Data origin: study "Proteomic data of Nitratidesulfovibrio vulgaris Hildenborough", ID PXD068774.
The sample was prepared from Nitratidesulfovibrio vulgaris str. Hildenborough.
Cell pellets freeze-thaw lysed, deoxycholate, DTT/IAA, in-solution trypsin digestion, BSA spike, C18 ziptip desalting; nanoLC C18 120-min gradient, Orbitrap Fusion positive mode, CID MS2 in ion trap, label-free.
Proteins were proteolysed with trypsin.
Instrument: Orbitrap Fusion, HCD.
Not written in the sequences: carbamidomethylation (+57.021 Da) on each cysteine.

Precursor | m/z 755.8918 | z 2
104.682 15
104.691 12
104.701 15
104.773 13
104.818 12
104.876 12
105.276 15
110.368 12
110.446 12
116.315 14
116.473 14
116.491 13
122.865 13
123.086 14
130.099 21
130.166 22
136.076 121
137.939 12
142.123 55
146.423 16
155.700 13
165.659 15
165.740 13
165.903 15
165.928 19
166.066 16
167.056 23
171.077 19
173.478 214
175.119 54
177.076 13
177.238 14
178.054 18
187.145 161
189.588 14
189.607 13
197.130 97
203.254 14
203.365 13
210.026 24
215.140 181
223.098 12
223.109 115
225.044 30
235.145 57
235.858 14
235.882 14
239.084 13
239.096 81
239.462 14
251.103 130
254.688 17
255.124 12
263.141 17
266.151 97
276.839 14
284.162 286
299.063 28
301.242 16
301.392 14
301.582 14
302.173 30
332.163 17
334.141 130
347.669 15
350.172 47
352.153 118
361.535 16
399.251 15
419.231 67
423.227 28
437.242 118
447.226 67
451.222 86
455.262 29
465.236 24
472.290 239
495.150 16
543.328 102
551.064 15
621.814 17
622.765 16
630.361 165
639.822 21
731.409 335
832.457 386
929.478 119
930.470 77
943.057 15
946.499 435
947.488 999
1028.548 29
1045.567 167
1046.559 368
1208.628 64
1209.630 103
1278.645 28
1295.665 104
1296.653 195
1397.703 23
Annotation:
immonium Y 136.076
y1 175.119
a2 187.145
b2-H2O 197.130
b2 215.140
internal SY-CO 223.109
internal YV-CO 235.145
internal SY 251.103
internal YV 263.141
b3-H2O 284.162
b3 302.173
internal SYV-H2O 332.163
internal TSY-H2O 334.141
internal SYV 350.172
internal TSY 352.153
a4 437.242
b4-H2O 447.226
internal TSYV 451.222
y4-NH3 455.262
b4 465.236
y4 472.290
y5 543.328
y6 630.361
y12-H2O²⁺ 639.822
y7 731.409
y8 832.457
y9-H2O 929.478
y9 947.488
y10-H2O 1028.548
y10 1046.559
y11 1209.630
y12-H2O 1278.645
y12 1296.653
y13 1397.703
Match: ITSYVN(+0.98)TTSAPSIR
Assignment confidence: 0.99
Other contenders: nothing close
Theoretical neutral mass: 1509.7675 Da | Precursor error: +1.0 ppm | Bonds covered: 11 of 13 | Source protein: Methyl-accepting chemotaxis protein, putative (DVU_2309, Q729P1) | Protein positions: 80-93 | Measured neutral mass: 1509.769 Da